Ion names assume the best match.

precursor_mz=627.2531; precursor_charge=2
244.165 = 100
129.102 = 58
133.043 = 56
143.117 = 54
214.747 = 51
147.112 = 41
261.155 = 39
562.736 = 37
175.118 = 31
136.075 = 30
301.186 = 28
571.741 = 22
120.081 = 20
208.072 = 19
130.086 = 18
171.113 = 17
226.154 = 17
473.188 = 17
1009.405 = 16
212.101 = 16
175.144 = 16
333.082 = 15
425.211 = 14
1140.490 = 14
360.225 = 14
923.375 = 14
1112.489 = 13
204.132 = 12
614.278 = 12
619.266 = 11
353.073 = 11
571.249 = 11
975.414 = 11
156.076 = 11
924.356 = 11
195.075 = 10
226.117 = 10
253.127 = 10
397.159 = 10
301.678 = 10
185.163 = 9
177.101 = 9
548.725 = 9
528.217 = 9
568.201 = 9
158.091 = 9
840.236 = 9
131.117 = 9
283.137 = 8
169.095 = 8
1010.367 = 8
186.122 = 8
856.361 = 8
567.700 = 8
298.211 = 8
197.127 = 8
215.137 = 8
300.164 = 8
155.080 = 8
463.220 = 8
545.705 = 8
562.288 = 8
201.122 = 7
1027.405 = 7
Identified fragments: 147.112 -> y1+; 244.165 -> y2+; 923.375 -> y8+; 171.113 -> b2+; 1010.367 -> b9+; 129.102 -> y1-H2O+; 130.086 -> y1-NH3+; 226.154 -> y2-H2O+; 143.117 -> a2+; 133.043 -> imm. C(cam); 136.075 -> imm. Y
Interpretation: GLC(cam)GDYNDDPK
Certainty: low

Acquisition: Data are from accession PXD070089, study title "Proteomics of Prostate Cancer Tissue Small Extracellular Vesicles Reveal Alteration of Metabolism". The material is from Mus musculus. Recorded for this sample: material: prostate tissue small extracellular vesicles; extract: ultracentrifugation with iodixanol density cushion. The sample was digested using trypsin. MS2 spectra: HCD, acquired on Q Exactive HF.